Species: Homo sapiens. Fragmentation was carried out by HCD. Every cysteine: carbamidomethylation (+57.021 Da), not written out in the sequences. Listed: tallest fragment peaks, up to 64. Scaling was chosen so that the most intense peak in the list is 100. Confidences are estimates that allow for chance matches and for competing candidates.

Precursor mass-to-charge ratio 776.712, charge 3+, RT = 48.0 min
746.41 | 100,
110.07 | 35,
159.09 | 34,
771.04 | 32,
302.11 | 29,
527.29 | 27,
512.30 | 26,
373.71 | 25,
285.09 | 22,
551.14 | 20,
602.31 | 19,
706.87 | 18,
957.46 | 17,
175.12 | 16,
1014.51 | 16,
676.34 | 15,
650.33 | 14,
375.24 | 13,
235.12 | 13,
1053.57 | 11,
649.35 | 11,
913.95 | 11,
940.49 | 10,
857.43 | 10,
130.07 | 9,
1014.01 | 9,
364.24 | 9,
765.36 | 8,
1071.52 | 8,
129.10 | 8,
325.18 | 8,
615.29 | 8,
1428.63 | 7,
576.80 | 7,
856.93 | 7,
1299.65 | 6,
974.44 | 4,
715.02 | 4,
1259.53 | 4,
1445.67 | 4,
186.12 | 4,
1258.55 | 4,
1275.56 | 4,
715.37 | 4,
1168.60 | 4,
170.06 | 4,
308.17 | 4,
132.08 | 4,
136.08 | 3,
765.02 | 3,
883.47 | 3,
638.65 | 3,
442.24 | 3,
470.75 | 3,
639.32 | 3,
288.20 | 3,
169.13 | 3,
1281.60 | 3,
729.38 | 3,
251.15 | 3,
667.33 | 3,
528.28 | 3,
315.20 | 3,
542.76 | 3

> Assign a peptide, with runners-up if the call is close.
WDLSNYHLMDLGHPHHSIR - 99%

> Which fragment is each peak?
y6+ 746.41, Imm-H 110.07, Imm-W 159.09, precursor-NH3+++ 771.04, b2+ 302.11, y9++ 527.29, y4+ 512.30, y6++ 373.71, y12++ 706.87, y16++ 957.46, y1+ 175.12, y17++ M+1 1014.51, y17+++ 676.34, y11++ 650.33, y3+ 375.24, int. HP 235.12, y9+ 1053.57, y5+ 649.35, y15++ 913.95, y8+ 940.49, y14++ M+1 857.43, y17++ 1014.01, y18++ 1071.52, y5++ 325.18, b12-NH3+ 1428.63, y14++ 856.93, y11+ 1299.65, b12+ 1445.67, b10+ 1275.56, y10+ 1168.60, int. LGH 308.17, Imm-Y 136.08, y7+ 883.47, y16+++ 638.65, y7++ 442.24, y8++ 470.75, y2+ 288.20, y6-NH3+ 729.38, int. HL 251.15